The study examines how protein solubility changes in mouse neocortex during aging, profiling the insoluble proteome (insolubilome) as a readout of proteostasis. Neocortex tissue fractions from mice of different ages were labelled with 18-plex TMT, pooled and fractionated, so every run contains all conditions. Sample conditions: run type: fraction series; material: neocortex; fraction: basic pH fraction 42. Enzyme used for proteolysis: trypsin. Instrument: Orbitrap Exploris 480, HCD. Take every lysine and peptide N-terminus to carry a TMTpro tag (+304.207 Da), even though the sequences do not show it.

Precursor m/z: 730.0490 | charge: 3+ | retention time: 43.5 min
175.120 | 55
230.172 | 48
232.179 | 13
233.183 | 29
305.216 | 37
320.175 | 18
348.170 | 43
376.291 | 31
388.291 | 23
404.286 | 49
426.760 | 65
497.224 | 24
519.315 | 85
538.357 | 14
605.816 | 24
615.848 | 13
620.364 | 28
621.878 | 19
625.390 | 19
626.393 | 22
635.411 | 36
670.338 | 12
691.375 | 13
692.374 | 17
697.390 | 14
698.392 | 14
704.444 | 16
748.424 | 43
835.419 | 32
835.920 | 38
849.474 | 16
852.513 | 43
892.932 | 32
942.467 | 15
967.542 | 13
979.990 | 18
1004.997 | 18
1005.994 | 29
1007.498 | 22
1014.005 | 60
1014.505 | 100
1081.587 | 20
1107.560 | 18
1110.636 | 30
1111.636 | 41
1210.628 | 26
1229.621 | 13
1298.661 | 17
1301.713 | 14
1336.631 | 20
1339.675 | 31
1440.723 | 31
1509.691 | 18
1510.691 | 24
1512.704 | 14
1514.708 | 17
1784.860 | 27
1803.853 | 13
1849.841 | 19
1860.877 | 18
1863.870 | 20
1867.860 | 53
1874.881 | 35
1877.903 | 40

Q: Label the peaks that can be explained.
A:
* 175.120 = y1
* 852.513 = y4
* 426.760 = y4++
* 967.542 = y5
* 1081.587 = y6
* 1210.628 = y7
* 605.816 = y7++
* 1339.675 = y8
* 670.338 = y8++
* 1440.723 = y9
* 835.419 = y11++
* 1784.860 = y12
* 892.932 = y12++
* 404.286 = b1
* 519.315 = b2
* 620.364 = b3
* 748.424 = b4
* 849.474 = b5
* 1107.560 = b7
* 1336.631 = b9
* 704.444 = y3-NH3
* 376.291 = a1
* 305.216 = tag ion
* 835.920 = y11++ 13C

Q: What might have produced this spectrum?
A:
1. VDTQTEENDMNKR - firm

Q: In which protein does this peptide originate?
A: [F-actin]-monooxygenase MICAL2 (Mical2, Q8BML1), residues 666 to 678.

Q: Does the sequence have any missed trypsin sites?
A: 1 altogether: after K12.